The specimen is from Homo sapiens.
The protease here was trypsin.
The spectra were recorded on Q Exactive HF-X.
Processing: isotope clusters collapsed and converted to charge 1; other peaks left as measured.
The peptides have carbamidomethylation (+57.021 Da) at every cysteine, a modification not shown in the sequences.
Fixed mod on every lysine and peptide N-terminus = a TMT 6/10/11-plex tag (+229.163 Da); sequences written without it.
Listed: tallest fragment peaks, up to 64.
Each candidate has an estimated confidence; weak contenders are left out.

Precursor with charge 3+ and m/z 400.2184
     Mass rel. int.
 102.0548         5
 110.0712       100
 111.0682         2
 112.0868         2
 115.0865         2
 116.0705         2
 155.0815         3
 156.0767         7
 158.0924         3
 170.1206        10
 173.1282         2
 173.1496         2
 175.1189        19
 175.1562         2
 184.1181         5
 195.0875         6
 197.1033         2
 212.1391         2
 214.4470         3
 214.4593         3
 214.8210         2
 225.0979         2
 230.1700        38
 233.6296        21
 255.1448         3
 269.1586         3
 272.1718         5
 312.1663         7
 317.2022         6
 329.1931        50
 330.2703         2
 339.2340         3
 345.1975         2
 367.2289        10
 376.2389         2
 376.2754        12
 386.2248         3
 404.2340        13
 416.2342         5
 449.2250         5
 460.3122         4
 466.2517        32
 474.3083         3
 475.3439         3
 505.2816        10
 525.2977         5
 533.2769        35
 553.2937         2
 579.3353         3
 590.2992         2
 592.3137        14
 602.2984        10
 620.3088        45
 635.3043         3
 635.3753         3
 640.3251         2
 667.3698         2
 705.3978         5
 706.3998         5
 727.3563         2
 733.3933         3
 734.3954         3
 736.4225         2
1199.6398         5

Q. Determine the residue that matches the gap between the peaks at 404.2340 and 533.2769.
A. The gap amounts to 129.0429; the matching residue is glutamate (E) at residue mass 129.0426.

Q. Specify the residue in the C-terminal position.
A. Arginine (R)

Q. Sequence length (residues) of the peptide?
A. Peptide length = 9 residues.

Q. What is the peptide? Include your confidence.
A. SSESLHGPR (99%)

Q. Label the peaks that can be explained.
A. 102.0548: imm(E), 110.0712: imm(H), 112.0868: imm(R-NH3), 155.0815: int(GP), 158.0924: y1-NH3, 175.1189: y1, 195.0875: int(HG), 230.1700: cleaved tag, 233.6296: y4 2+, 255.1448: y2-NH3, 272.1718: y2, 312.1663: y3-NH3, 317.2022: b1, 329.1931: y3, 376.2389: a2, 386.2248: b2-H2O, 404.2340: b2, 449.2250: y4-NH3, 466.2517: y4, 505.2816: a3, 533.2769: b3, 579.3353: y5, 592.3137: a4, 602.2984: b4-H2O, 620.3088: b4, 705.3978: a5, 733.3933: b5

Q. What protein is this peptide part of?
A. Lys-63-specific deubiquitinase BRCC36 (BRCC3, P46736), residues 181 to 189.

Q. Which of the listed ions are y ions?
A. y1, y2, y3, y4 and y5.

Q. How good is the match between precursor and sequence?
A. m/z (calc) = 400.2174; error = +2.4 ppm.

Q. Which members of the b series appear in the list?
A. b1, b2, b3, b4 and b5.